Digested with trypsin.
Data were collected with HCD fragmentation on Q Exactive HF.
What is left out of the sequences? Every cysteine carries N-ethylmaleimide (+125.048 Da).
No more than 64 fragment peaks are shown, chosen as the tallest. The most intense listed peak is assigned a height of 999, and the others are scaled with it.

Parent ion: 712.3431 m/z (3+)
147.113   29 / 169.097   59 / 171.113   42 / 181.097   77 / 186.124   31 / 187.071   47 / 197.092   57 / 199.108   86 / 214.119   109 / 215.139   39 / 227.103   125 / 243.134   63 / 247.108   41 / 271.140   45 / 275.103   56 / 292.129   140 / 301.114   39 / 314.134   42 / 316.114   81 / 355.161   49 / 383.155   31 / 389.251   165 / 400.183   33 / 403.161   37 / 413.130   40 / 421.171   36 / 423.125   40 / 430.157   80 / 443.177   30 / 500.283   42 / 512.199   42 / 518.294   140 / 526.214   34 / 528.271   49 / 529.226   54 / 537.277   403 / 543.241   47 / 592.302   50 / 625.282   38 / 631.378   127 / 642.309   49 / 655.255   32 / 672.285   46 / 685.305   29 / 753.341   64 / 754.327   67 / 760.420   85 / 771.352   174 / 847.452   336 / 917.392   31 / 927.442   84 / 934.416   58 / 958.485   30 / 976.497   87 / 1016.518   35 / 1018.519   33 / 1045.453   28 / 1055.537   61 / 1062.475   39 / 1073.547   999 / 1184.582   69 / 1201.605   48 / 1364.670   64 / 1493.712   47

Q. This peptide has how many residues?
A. 17 residues.

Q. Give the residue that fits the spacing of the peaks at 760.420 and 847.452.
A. The residue mass of serine (S) is 87.032, which matches the gap of 87.032.

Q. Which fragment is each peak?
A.
y1 147.113
y2 389.251
y3 518.294
y4 631.378
y5 760.420
y6 847.452
y7 976.497
y8 1073.547
y8(2+) 537.277
y9 1201.605
y10 1364.670
y11 1493.712
b2 214.119
b3 271.140
b4 400.183
b5 529.226
b6 642.309
b7 771.352
b8 934.416
b9 1062.475
y3-18 500.283
y7-18 958.485
y8-18 1055.537
y8-18(2+) 528.271
y9-17 1184.582
y9-18(2+) 592.302
b2-17 197.092
b4-17 383.155
b5-17 512.199
b6-17 625.282
b7-18 753.341
b7-17 754.327
b8-17 917.392
b9-17 1045.453
a2 186.124
internal GE 187.071
internal PE-28 199.108
internal EI-28 215.139
internal PE 227.103
internal EI 243.134
internal YQ 292.129
internal NGE 301.114
internal PES 314.134
internal GEE 316.114
internal QPE 355.161
internal EYQ-18 403.161
internal EYQ 421.171
internal NGEE 430.157
internal PESE 443.177
internal PESEIE 685.305

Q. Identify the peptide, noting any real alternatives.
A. VNGEEIEYQPESEIEK(+114.04)K (firm)

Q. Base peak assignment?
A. The signal at m/z 1073.547 is annotated y8: the last 8 residues (PESEIEKK), charge 1+.

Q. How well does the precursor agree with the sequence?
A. A theoretical m/z of 712.3428 puts the error at +0.4 ppm.